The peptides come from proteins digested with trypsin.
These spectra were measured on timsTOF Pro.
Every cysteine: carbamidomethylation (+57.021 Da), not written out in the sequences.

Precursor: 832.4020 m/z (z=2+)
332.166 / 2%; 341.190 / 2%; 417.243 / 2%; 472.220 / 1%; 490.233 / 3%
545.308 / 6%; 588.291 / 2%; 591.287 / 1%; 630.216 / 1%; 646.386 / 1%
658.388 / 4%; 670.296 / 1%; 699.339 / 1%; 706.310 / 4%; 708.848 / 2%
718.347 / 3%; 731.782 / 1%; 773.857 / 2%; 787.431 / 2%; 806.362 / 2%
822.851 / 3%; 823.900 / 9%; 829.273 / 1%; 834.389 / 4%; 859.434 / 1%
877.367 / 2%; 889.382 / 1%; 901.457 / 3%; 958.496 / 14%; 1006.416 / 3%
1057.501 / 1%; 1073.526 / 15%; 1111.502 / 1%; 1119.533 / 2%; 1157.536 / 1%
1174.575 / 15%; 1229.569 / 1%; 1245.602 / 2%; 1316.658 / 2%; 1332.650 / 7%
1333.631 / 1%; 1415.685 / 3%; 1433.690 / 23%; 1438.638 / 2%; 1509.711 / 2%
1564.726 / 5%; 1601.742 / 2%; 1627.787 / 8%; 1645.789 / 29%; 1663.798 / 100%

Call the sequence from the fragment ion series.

For precursor m/z 832.4020 and charge 2+: neutral mass 1662.789 Da.

y series, C-terminal residue first, counted from water plus a proton (19.018):
y ion 417.243: +398.225 = a stretch that the mass alone does not identify
y ion 545.308: +128.065 = Q
y ion 658.388: +113.080 = L/I
y ion 787.431: +129.043 = E
y ion 958.496: +171.065 = possibly G + N
y ion 1073.526: +115.030 = D
y ion 1174.575: +101.049 = T
y ion 1245.602: +71.027 = A
y ion 1332.650: +87.048 = S
y ion 1433.690: +101.040 = T
y ion 1564.726: +131.036 = M
Whole peptide (MH+) minus the last y ion: 99.07 = V

b series (read from the N-terminus; start 1.007, a proton):
b ion 332.166: +331.159 = a stretch that the mass alone does not identify
b ion 490.233: +158.067 = possibly A + S, or G + T
b ion 591.287: +101.054 = T
b ion 706.310: +115.023 = D
b ion 877.367: +171.057 = possibly G + N
b ion 1006.416: +129.049 = E

Together the steps give VMTSATD(171.057 Da)ELQ(398.225 Da), with each open stretch written as its mass. L = Leu or Ile.

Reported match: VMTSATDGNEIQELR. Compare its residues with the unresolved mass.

GN accounts for the 171.057 gap (calc. 171.064).
ELR accounts for the 398.225 gap (calc. 398.228).
The whole peptide comes to 1662.788 Da, against 1662.789 measured.

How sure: 99%
Identified fragments:
332.166  b3
417.243  y3
472.220  b5-H2O
490.233  b5
545.308  y4
591.287  b6
658.388  y5
706.310  b7
773.857  y14-H2O 2+
787.431  y6
823.900  parent-NH3 2+
877.367  b9
958.496  y8
1006.416  b10
1073.526  y9
1157.536  y10-NH3
1174.575  y10
1229.569  b12-H2O
1245.602  y11
1332.650  y12
1415.685  y13-H2O
1433.690  y13
1564.726  y14
1663.798  parent